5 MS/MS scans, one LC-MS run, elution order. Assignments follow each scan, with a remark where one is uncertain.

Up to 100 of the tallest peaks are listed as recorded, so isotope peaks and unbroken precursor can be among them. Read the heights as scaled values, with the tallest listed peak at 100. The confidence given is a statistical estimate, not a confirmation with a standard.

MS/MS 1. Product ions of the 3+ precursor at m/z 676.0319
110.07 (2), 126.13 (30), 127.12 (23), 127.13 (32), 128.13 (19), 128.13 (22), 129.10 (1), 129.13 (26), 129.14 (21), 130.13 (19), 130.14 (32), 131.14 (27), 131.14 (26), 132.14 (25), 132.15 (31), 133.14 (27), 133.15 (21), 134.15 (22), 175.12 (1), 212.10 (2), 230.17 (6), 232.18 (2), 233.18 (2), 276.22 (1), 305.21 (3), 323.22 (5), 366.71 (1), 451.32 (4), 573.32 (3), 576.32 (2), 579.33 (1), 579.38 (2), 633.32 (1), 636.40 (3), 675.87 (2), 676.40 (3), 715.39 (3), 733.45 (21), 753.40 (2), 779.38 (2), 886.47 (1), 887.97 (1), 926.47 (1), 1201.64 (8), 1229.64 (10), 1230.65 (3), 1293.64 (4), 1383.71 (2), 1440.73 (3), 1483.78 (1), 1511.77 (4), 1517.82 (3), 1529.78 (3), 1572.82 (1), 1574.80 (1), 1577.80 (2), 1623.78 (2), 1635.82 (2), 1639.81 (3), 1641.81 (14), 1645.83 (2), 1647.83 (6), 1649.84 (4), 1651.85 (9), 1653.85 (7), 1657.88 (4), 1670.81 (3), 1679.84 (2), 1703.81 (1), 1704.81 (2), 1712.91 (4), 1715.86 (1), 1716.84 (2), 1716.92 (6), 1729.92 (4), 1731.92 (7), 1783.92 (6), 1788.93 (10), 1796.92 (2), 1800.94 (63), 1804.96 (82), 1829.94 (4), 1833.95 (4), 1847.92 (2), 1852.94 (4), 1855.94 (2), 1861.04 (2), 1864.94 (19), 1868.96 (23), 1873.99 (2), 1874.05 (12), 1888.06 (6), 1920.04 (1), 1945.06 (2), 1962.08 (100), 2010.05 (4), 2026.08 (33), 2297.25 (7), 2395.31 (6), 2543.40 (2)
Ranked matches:
#1 (tmtpro)-GM(ox)MRPNASQPGGAK(tmtpro): weak
#2 (tmtpro)-GMM(ox)RPNASQPGGAK(tmtpro): very weak
The peaks do not settle the modification site.
Source protein: IQ motif and Sec7 domain ArfGEF 2 (Iqsec2, A0A8I6GKX8) | Precursor neutral mass: 2025.074 Da
Assigned peaks for the leading candidate:
2026.08	precursor
130.14	reporter
127.13	reporter
132.15	reporter
126.13	reporter
133.14	reporter
131.14	reporter
129.13	reporter
131.14	reporter
132.14	reporter
127.12	reporter
128.13	reporter
134.15	reporter
133.15	reporter
733.45	y5
129.14	reporter
128.13	reporter
130.13	reporter
1229.64	b9-CH4SO
1647.83	y13-NH3
451.32	y1
1293.64	b9
1511.77	b13-CH4SO
305.21	intact tag
636.40	y4
1517.82	y12
1440.73	b12-CH4SO
1383.71	b11-CH4SO
779.38	b4-NH3
579.38	y3

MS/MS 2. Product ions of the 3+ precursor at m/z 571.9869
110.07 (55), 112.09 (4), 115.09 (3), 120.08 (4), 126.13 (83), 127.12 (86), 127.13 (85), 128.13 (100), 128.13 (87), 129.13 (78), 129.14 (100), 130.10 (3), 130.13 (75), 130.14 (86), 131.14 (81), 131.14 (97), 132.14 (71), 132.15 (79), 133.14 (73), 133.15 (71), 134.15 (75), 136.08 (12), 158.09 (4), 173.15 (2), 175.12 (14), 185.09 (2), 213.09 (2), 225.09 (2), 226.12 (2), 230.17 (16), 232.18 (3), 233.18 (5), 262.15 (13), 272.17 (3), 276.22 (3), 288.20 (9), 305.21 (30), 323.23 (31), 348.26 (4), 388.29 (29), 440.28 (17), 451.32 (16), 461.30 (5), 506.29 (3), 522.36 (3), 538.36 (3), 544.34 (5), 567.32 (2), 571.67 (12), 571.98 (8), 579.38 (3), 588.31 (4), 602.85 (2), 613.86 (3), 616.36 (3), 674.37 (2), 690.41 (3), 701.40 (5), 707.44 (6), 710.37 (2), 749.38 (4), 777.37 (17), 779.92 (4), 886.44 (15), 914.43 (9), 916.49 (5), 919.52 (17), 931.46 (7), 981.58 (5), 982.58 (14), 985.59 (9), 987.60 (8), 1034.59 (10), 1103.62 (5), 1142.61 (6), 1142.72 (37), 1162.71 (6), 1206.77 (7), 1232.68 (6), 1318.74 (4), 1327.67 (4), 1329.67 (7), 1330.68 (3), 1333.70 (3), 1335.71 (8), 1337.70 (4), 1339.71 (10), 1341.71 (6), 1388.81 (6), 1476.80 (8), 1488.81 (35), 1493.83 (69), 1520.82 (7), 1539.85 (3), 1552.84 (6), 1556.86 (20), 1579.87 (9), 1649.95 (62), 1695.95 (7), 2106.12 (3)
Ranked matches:
#1 (tmtpro)-M(ox)LDK(tmtpro)NPESR: strong
Modifications: a TMTpro tag on the N-terminus, oxidation on M1 and a TMTpro tag on K4 | Calculated monoisotopic mass: 1712.9377 Da | Source protein: Calcium/calmodulin-dependent protein kinase kinase 2 (Camkk2, O88831) | Precursor neutral mass: 1712.939 Da
Assigned peaks:
128.13	reporter
129.14	reporter
131.14	reporter
128.13	reporter
127.12	reporter
130.14	reporter
127.13	reporter
126.13	reporter
131.14	reporter
132.15	reporter
129.13	reporter
134.15	reporter
130.13	reporter
133.14	reporter
133.15	reporter
132.14	reporter
305.21	intact tag
175.12	y1
262.15	y2
1034.59	y6
571.98	precursor+++
1162.71	b5-CH4SO
1388.81	b7-CH4SO
112.09	Imm-R-NH3
158.09	y1-NH3
613.86	b5++
616.36	b3-CH4SO

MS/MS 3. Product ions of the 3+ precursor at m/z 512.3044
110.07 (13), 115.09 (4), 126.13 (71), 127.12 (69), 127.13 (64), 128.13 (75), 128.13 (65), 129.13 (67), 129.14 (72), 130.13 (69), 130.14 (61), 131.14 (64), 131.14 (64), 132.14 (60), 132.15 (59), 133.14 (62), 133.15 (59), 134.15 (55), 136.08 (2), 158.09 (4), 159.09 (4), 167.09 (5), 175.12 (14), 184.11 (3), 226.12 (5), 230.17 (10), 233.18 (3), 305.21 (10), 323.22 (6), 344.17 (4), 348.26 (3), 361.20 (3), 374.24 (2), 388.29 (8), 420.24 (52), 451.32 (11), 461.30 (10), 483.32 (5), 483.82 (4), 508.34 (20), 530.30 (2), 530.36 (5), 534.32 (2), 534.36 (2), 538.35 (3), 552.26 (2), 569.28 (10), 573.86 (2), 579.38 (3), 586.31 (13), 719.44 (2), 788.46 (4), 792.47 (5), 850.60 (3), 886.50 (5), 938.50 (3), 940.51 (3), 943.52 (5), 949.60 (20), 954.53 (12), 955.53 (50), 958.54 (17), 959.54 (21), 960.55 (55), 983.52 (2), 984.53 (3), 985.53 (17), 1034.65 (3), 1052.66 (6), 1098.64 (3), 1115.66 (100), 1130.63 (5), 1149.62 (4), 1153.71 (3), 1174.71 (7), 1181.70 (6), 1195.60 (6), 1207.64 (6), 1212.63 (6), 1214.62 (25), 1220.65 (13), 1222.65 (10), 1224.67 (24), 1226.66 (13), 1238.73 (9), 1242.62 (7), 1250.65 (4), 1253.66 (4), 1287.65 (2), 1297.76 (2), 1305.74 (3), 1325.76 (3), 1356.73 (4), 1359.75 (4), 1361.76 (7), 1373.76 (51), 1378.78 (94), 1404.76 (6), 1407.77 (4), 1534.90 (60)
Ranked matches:
#1 (tmtpro)-DPK(tmtpro)PQWR: strong
Modifications: a TMTpro tag on the N-terminus and a TMTpro tag on K3 | Calculated monoisotopic mass: 1533.8913 Da | Source protein: NBAS subunit of NRZ tethering complex (Nbas, F1M0U5) | Precursor neutral mass: 1533.891 Da
Assigned peaks:
1115.66	y6
128.13	reporter
129.14	reporter
126.13	reporter
127.12	reporter
130.13	reporter
129.13	reporter
128.13	reporter
127.13	reporter
131.14	reporter
131.14	reporter
133.14	reporter
130.14	reporter
1534.90	precursor
132.14	reporter
132.15	reporter
133.15	reporter
134.15	reporter
420.24	b1
949.60	b3
175.12	y1
586.31	y4
305.21	intact tag
569.28	y4-NH3
1174.71	b5
344.17	y2-NH3
159.09	Imm-W
158.09	y1-NH3
1098.64	y6-NH3
361.20	y2

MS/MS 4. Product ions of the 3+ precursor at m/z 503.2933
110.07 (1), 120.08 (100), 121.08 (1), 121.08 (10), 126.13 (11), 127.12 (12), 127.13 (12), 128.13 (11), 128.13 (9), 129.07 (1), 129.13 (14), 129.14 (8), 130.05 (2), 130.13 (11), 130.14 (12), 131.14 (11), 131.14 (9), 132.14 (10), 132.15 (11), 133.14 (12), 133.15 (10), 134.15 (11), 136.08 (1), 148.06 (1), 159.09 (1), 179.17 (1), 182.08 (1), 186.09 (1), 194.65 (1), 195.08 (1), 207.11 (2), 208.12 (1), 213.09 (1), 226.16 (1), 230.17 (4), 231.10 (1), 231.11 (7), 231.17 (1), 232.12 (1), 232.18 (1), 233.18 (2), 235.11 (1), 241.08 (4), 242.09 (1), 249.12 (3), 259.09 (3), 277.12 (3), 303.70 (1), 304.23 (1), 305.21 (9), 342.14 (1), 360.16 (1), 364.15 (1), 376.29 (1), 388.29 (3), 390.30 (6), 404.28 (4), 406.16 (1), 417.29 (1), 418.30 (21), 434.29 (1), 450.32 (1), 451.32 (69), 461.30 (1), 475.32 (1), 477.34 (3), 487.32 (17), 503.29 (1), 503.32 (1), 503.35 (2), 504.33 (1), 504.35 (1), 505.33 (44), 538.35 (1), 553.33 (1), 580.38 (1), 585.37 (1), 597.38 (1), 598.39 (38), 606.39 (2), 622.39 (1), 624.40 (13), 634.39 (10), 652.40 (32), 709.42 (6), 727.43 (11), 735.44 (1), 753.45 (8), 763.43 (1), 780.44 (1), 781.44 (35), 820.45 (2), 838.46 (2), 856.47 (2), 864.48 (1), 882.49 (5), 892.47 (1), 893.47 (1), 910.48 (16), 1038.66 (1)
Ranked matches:
#1 (tmtpro)-LSFEEFK(tmtpro): very strong
Modifications: a TMTpro tag on the N-terminus and a TMTpro tag on K7 | Calculated monoisotopic mass: 1506.8579 Da | Source protein: N-terminal EF-hand calcium-binding protein 1 (Necab1, Q9ESB5) | Precursor neutral mass: 1506.858 Da
Assigned peaks:
120.08	Imm-F
451.32	y1
505.33	b2
598.39	y2
781.44	b4
652.40	b3
418.30	b1
487.32	b2-H2O
910.48	b5
129.13	reporter
624.40	a3
127.12	reporter
133.14	reporter
130.14	reporter
127.13	reporter
126.13	reporter
132.15	reporter
131.14	reporter
727.43	y3
128.13	reporter
134.15	reporter
130.13	reporter
121.08	Imm-F iso1
133.15	reporter
634.39	b3-H2O
132.14	reporter
305.21	intact tag
131.14	reporter
128.13	reporter
129.14	reporter
753.45	a4
390.30	a1
709.42	y3-H2O
882.49	a5
241.08	EE-H2O internal
259.09	EE internal
477.34	a2
249.12	FE-CO internal
277.12	FE internal
207.11	SF-CO internal
838.46	y4-H2O
856.47	y4
231.10	EE-CO internal
226.16	y1++
235.11	SF internal
763.43	b4-H2O
434.29	y1-NH3
242.09	EE-H2O internal iso1
892.47	b5-H2O
364.15	SFE internal
406.16	FEE internal
580.38	y2-H2O
503.29	precursor+++
208.12	SF-CO internal iso1

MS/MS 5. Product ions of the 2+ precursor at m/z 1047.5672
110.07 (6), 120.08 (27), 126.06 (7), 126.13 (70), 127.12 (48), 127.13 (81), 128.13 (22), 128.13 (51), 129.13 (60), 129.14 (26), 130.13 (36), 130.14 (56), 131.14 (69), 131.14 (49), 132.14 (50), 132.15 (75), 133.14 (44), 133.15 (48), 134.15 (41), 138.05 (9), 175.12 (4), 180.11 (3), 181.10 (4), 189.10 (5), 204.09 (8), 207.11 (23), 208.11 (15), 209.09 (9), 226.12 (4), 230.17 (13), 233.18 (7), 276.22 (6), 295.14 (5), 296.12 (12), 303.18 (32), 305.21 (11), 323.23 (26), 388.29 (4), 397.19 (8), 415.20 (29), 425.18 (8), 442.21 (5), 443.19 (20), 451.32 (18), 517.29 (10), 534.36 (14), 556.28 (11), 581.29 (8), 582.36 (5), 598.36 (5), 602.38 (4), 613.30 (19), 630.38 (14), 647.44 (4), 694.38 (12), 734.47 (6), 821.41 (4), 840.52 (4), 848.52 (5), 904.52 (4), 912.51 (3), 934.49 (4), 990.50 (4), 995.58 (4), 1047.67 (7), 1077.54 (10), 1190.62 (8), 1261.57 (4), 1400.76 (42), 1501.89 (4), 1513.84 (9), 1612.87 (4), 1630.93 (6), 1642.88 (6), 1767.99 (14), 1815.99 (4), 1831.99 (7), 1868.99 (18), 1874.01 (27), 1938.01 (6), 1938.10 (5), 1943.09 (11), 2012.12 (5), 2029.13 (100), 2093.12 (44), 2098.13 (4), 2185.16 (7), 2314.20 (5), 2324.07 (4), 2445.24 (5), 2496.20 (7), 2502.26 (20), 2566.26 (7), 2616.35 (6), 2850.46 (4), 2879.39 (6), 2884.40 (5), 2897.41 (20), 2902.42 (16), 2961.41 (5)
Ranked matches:
#1 (tmtpro)-M(ox)ELPIISSAMLIGDQR: strong
Modifications: a TMTpro tag on the N-terminus and oxidation on M1 | Calculated monoisotopic mass: 2093.1185 Da | Source protein: Long-chain-fatty-acid--CoA ligase ACSBG1 (Acsbg1, Q924N5) | Precursor neutral mass: 2093.120 Da
Assigned peaks:
127.13	reporter
132.15	reporter
126.13	reporter
131.14	reporter
129.13	reporter
130.14	reporter
128.13	reporter
132.14	reporter
131.14	reporter
127.12	reporter
133.15	reporter
133.14	reporter
1400.76	y13
134.15	reporter
130.13	reporter
303.18	y2
129.14	reporter
128.13	reporter
630.38	b3-CH4SO
694.38	b3
305.21	intact tag
1077.54	y10
517.29	b2-CH4SO
1513.84	y14
1190.62	y11
581.29	b2
1642.88	y15
840.52	b5-CH4SO
990.50	y9
904.52	b5
175.12	y1

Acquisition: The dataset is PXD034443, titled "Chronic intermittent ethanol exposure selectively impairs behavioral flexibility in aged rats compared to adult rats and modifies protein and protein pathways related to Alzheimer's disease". Origin (species): Rattus norvegicus. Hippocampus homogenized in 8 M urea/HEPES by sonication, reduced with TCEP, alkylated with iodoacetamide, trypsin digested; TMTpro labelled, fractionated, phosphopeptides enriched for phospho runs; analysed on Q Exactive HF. Sample conditions: material: hippocampus; time: young adult (8 weeks old at start); tmt mix: ethanol gavage and water gavage rats; fraction: 8. Protease: trypsin. Mass spectrometer used: Q Exactive HF.